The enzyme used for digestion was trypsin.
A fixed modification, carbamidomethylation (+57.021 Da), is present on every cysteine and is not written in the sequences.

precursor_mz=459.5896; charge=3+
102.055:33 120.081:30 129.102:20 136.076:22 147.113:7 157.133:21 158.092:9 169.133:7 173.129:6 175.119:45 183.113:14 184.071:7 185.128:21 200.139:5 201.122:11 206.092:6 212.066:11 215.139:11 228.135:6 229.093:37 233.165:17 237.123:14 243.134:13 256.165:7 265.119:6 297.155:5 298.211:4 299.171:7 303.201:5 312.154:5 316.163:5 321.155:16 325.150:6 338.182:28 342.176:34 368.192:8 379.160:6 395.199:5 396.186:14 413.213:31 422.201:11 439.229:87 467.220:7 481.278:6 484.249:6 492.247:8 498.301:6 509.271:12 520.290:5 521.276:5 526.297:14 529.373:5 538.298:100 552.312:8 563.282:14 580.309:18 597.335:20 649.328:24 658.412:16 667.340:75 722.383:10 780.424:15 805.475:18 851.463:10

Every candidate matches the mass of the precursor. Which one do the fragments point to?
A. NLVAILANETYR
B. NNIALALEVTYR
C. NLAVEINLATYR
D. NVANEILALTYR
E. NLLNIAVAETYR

NNIALALEVTYR, labeled B. Totals of matched b and y ions: 4 for A, 12 for B, 5 for C, 4 for D and 4 for E.

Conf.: very high, 99%
Peak identities: 102.055 = imm. E, 136.076 = imm. Y, 157.133 = internal IA-CO, 158.092 = y1-NH3+, 173.129 = internal VT-CO, 175.119 = y1+, 183.113 = internal VT-H2O, 185.128 = internal IA, 200.139 = internal NI-CO, 201.122 = internal VT, 212.066 = b2-NH3+, 215.139 = internal LE-CO, 228.135 = internal NI, 229.093 = b2+, 237.123 = internal TY-CO, 243.134 = internal LE, 256.165 = internal ALA, 265.119 = internal TY, 298.211 = internal IAL, 299.171 = internal NIA, 321.155 = y2-NH3+, 325.150 = b3-NH3+, 338.182 = y2+, 342.176 = b3+, 395.199 = b4-H2O+, 396.186 = b4-NH3+, 413.213 = b4+, 422.201 = y3-NH3+, 439.229 = y3+, 498.301 = a5+, 509.271 = b5-NH3+, 520.290 = y4-H2O+, 521.276 = y4-NH3+, 526.297 = b5+, 538.298 = y4+, 580.309 = b6-NH3+, 597.335 = b6+, 649.328 = y5-H2O+, 667.340 = y5+, 780.424 = y6+, 851.463 = y7+